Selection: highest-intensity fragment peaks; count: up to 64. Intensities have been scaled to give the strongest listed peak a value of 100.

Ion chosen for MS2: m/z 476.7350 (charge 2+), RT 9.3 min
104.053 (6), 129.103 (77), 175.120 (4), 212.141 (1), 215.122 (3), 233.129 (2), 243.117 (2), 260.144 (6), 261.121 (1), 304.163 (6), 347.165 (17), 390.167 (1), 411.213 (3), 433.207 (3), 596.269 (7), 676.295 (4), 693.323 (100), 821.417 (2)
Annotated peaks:
693.323	y5
347.165	y5(2+)
596.269	y4
304.163	y2
260.144	b2
104.053	imm M
175.120	y1
676.295	y5-NH3
411.213	y6(2+)
433.207	y3
821.417	y6
243.117	b2-NH3
390.167	PYE internal
Suggested sequence: MKPYEER
How sure: secure
Modified residues: none
Molecular formula: C41H65N11O13S
Calculated monoisotopic mass: 951.4484 Da
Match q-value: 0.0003
Residues whose order the peaks leave open: none

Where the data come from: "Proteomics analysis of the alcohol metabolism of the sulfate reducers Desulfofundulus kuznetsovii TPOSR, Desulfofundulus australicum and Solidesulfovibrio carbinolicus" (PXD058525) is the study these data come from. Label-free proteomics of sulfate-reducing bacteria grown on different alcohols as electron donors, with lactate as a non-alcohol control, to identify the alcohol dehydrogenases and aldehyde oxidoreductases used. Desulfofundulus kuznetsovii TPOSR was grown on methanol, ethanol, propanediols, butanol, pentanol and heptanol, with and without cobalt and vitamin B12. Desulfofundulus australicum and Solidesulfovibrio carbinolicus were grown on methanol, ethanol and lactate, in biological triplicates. Sample details: material: cells; genotype: wild type; treatment: electron donor: methanol; dose: 20 mM; medium: sulfate basal medium with cobalt and vitamin B12; time: mid-exponential phase. The proteins had been digested by trypsin. For these measurements the instrument was Orbitrap Exploris 480 and fragmentation was done by HCD.